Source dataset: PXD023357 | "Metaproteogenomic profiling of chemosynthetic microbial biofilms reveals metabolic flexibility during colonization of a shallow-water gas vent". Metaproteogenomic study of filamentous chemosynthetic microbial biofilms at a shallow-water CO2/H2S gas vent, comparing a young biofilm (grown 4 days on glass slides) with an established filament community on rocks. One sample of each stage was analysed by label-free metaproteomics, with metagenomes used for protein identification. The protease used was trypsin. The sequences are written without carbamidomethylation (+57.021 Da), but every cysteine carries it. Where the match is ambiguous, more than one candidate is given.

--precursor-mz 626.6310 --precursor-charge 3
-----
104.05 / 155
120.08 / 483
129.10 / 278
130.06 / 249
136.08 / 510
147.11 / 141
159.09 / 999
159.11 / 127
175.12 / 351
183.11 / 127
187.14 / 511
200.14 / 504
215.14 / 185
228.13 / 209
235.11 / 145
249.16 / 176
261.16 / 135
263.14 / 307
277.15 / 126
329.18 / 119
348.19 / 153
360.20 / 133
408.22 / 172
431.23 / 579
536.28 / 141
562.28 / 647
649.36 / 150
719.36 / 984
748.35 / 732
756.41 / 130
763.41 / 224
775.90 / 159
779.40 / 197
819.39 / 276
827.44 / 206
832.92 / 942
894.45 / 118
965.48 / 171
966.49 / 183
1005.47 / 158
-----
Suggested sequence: NLGSCVIEWAWMAANR, probability 99%
Calculated monoisotopic mass: 1876.8713 Da | Error: -0.0 ppm | Bond coverage: 8 of 15 | Neutral mass: 1876.871 Da
Annotation: imm(M) 104.05; imm(W) 159.09; y_1+ 175.12; a_2+ 200.14; b_2+ 228.13; y_3+ 360.20; y_4+ 431.23; y_5+ 562.28; y_6+ 748.35; y_7+ 819.39; y_8+ 1005.47